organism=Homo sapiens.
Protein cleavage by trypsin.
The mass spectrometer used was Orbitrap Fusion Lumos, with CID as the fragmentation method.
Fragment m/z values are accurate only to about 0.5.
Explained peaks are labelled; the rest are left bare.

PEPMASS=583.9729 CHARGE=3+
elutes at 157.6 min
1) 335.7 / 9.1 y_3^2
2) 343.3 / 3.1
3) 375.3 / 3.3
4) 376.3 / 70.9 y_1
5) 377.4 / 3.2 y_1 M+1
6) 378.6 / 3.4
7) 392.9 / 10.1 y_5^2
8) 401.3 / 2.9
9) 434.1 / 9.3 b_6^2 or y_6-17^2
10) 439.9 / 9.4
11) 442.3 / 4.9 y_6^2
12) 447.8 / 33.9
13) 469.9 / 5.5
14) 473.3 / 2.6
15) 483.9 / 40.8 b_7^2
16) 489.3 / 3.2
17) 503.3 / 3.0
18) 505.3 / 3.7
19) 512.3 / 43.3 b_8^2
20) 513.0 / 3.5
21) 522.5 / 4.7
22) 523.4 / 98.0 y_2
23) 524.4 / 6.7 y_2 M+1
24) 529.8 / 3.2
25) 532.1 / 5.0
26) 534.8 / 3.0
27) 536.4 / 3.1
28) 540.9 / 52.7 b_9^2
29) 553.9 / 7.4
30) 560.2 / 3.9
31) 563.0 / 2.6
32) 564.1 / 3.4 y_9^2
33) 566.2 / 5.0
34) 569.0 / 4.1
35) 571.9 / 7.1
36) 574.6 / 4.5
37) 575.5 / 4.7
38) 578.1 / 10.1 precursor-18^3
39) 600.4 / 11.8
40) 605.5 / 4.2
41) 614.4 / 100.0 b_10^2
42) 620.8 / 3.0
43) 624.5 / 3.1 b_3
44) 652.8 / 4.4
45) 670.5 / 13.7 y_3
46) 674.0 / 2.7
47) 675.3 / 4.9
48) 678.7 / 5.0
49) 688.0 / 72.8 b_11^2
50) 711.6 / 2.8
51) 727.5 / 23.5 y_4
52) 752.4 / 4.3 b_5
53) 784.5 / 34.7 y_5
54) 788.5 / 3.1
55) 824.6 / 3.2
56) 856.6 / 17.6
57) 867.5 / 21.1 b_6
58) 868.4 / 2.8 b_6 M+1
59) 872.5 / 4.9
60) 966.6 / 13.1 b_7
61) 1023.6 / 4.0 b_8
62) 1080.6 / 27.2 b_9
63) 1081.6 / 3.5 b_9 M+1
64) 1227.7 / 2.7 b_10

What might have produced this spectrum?
(tmt)-SFC(cam)GADVGGFFK(tmt), 99%